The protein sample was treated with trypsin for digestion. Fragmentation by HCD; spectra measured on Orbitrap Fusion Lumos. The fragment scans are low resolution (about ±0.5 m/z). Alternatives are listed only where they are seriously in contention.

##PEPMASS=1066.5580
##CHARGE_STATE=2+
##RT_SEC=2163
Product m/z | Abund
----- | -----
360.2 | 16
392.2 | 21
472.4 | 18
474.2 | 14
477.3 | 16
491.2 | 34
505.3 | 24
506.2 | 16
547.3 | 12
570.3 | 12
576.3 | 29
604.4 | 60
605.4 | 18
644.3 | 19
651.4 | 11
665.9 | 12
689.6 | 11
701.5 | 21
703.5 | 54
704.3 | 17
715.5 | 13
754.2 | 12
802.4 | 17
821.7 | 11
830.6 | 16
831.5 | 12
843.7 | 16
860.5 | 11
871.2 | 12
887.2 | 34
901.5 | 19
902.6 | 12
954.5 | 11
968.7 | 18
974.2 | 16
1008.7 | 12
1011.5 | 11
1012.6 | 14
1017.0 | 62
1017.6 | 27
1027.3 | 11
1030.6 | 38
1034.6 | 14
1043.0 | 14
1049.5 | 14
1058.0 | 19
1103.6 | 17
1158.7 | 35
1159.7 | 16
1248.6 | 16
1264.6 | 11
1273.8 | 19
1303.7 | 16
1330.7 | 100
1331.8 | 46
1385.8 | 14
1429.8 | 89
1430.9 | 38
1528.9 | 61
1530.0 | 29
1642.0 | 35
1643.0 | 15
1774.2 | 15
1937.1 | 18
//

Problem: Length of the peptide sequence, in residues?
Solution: Residue count: 20.

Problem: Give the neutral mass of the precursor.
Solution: Neutral mass = 2 × (m/z − 1.00728) = 2131.101 Da.

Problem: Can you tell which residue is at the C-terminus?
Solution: Arginine (R)

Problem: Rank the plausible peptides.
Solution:
- VPYMLVVGDKEAEGGDLALR: 99%

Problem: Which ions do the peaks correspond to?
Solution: 472.4 is y4+ | 701.5 is y7+ | 830.6 is y8+ | 901.5 is y9+ | 1030.6 is y10+ | 1158.7 is y11+ | 1273.8 is y12+ | 1330.7 is y13+ | 665.9 is y13++ | 1429.8 is y14+ | 715.5 is y14++ | 1528.9 is y15+ | 1642.0 is y16+ | 821.7 is y16++ | 887.2 is y17++ | 968.7 is y18++ | 1017.0 is y19++ | 360.2 is b3+ | 491.2 is b4+ | 604.4 is b5+ | 703.5 is b6+ | 802.4 is b7+ | 570.3 is y5-NH3+ | 1012.6 is y10-H2O+ | 474.2 is b4-NH3+ | 576.3 is a5+ | 605.4 is b5+ isotope | 704.3 is b6+ isotope | 902.6 is y9+ isotope | 1159.7 is y11+ isotope | 1331.8 is y13+ isotope | 1430.9 is y14+ isotope | 1530.0 is y15+ isotope | 1643.0 is y16+ isotope

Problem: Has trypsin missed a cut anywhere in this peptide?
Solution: No cut occurred after K10, so the count is 1.

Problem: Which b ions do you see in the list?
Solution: b3, b4, b5, b6 and b7.

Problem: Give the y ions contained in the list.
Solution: y4, y7, y8, y9, y10, y11, y12, y13, y14, y15, y16, y17, y18 and y19.

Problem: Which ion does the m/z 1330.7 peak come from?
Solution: At m/z 1330.7 the ion is y13+, which denotes the last 13 residues (GDKEAEGGDLALR), charge 1+.